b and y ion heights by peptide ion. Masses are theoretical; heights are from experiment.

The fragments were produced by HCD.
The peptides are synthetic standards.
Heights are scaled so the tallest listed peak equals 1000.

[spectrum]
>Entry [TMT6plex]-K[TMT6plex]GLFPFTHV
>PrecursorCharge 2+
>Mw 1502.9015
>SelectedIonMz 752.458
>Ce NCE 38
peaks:
- 255.145; 1000 y2+
- 356.193; 260 y3+
- 452.805; 720 b4++
- 501.331; 240 b5++
- 574.865; 590 b6++
- 587.428; 330 b1+
- 600.314; 190 y5+
- 625.389; 390 b7++
- 644.450; 160 b2+
- 693.919; 100 b8++
- 757.534; 490 b3+
- 904.602; 690 b4+
- 1148.723; 180 b6+
- 1249.771; 160 b7+

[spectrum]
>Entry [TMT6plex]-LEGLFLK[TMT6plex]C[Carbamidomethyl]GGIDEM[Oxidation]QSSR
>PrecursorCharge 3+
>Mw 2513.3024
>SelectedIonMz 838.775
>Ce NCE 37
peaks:
- 175.119; 696 y1+
- 262.151; 174 y2+
- 343.254; 1000 b1+
- 349.183; 217 y3+
- 472.297; 913 b2+
- 477.242; 217 y4+
- 529.318; 478 b3+
- 624.277; 87 y5+
- 630.410; 826 b7++
- 642.402; 652 b4+
- 710.425; 304 b8++
- 738.936; 130 b9++
- 753.320; 261 y6+
- 767.447; 391 b10++
- 823.989; 174 b11++
- 881.502; 870 b12++
- 902.555; 348 b6+
- 946.024; 261 b13++

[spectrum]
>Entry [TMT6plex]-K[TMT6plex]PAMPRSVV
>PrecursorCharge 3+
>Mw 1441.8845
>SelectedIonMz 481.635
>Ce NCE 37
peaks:
- 118.086; 70 y1+
- 217.155; 30 y2+
- 294.218; 630 b1++
- 342.744; 20 b2++
- 378.263; 230 b3++
- 428.739; 40 y8++
- 443.783; 610 b4++
- 492.309; 50 b5++
- 557.341; 180 y5+
- 587.428; 110 b1+
- 688.381; 90 y6+
- 759.418; 90 y7+
- 856.471; 1000 y8+
- 886.558; 30 b4+

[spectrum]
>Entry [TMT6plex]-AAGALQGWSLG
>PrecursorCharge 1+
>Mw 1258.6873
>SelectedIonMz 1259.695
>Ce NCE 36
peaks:
- 301.207; 330 b1+
- 372.244; 280 b2+
- 429.266; 460 b3+
- 500.303; 1000 b4+
- 613.387; 530 b5+
- 741.446; 390 b6+
- 798.467; 330 b7+
- 984.546; 80 b8+
- 1071.578; 70 b9+
- 1184.662; 10 b10+

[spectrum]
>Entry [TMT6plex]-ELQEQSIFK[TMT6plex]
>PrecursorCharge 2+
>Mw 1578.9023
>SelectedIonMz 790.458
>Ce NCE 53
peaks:
- 359.213; 1000 b1+
- 376.276; 120 y1+
- 472.297; 250 b2+
- 523.344; 70 y2+
- 600.355; 170 b3+
- 729.398; 90 b4+
- 857.457; 30 b5+

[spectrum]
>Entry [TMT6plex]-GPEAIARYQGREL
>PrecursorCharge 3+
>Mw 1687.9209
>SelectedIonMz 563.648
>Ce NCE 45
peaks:
- 132.102; 120 y1+
- 287.192; 410 b1+
- 384.244; 40 b2+
- 417.246; 40 y3+
- 462.777; 150 b7++
- 474.267; 130 y4+
- 496.767; 30 y8++
- 513.287; 960 b3+
- 544.309; 30 b8++
- 553.309; 20 y9++
- 584.324; 1000 b4+
- 588.828; 100 y10++
- 602.326; 130 y5+
- 608.338; 60 b9++
- 636.849; 110 b10++
- 697.408; 190 b5+
- 765.389; 190 y6+
- 768.445; 100 b6+

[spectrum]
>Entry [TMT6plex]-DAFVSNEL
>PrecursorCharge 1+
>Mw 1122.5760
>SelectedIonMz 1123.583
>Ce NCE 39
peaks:
- 345.197; 820 b1+
- 416.234; 1000 b2+
- 563.303; 830 b3+
- 662.371; 160 b4+
- 749.403; 60 b5+
- 863.446; 30 b6+
- 992.489; 10 b7+

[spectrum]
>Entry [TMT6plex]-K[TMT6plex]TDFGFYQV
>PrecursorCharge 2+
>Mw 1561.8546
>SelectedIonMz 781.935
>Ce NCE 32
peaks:
- 118.086; 10 y1+
- 246.145; 150 y2+
- 409.208; 70 y3+
- 475.789; 90 b4++
- 504.300; 300 b5++
- 577.834; 1000 b6++
- 587.428; 80 b1+
- 659.366; 880 b7++
- 688.476; 20 b2+
- 723.395; 980 b8++
- 760.366; 20 y6+
- 803.503; 140 b3+
- 950.571; 40 b4+
- 1007.593; 90 b5+
- 1154.661; 170 b6+
- 1317.724; 120 b7+

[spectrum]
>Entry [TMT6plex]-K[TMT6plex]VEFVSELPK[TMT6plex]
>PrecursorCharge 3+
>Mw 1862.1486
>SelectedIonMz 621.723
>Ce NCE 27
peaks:
- 237.168; 90 y2++
- 293.710; 20 y3++
- 294.218; 30 b1++
- 343.752; 40 b2++
- 376.276; 40 y1+
- 408.273; 180 b3++
- 473.328; 780 y2+
- 481.807; 130 b4++
- 531.342; 400 b5++
- 574.858; 110 b6++
- 586.413; 120 y3+
- 587.428; 40 b1+
- 638.871; 60 y9++
- 639.379; 630 b7++
- 695.921; 1000 b8++
- 715.455; 60 y4+
- 802.487; 150 y5+
- 901.556; 30 y6+
- 1048.624; 30 y7+

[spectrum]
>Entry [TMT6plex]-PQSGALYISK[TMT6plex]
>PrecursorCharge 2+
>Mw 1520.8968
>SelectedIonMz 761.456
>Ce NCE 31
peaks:
- 376.276; 1000 y1+
- 455.282; 340 b2+
- 463.308; 700 y2+
- 542.314; 250 b3+
- 576.392; 410 y3+
- 599.335; 150 b4+
- 670.372; 390 b5+
- 739.455; 620 y4+
- 783.456; 490 b6+
- 852.539; 250 y5+
- 923.576; 110 y6+
- 946.520; 410 b7+
- 980.598; 210 y7+
- 1059.604; 260 b8+
- 1067.630; 240 y8+
- 1146.636; 190 b9+

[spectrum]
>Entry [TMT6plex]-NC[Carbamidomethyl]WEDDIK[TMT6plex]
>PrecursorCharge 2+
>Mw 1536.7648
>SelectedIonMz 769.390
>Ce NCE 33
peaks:
- 344.213; 270 b1+
- 376.276; 430 y1+
- 489.360; 1000 y2+
- 504.244; 230 b2+
- 604.387; 430 y3+
- 690.323; 140 b3+
- 719.414; 180 y4+
- 819.366; 160 b4+
- 848.456; 150 y5+
- 934.393; 380 b5+
- 1034.536; 120 y6+
- 1049.420; 600 b6+
- 1162.504; 110 b7+
- 1194.566; 80 y7+

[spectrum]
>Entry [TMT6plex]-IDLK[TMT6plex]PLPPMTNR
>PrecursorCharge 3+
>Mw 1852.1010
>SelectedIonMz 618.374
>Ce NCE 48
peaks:
- 175.119; 330 y1+
- 289.162; 60 y2+
- 309.655; 30 y5++
- 343.254; 220 b1+
- 390.210; 60 y3+
- 458.281; 1000 b2+
- 464.815; 710 b4++
- 513.342; 120 b5++
- 521.250; 50 y4+
- 569.884; 350 b6++
- 571.365; 160 b3+
- 618.303; 180 y5+
- 618.410; 30 b7++
- 715.356; 380 y6+
- 828.440; 40 y7+
- 925.492; 290 y8+
- 928.623; 30 b4+

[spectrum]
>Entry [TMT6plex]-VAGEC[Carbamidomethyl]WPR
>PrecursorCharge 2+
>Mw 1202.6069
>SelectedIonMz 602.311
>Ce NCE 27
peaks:
- 175.119; 225 y1+
- 272.172; 375 y2+
- 329.239; 1000 b1+
- 400.276; 363 b2+
- 457.297; 88 b3+
- 458.251; 100 y3+
- 586.340; 800 b4+
- 618.282; 650 y4+
- 746.370; 450 b5+
- 804.346; 150 y6+
- 875.383; 538 y7+
- 932.450; 438 b6+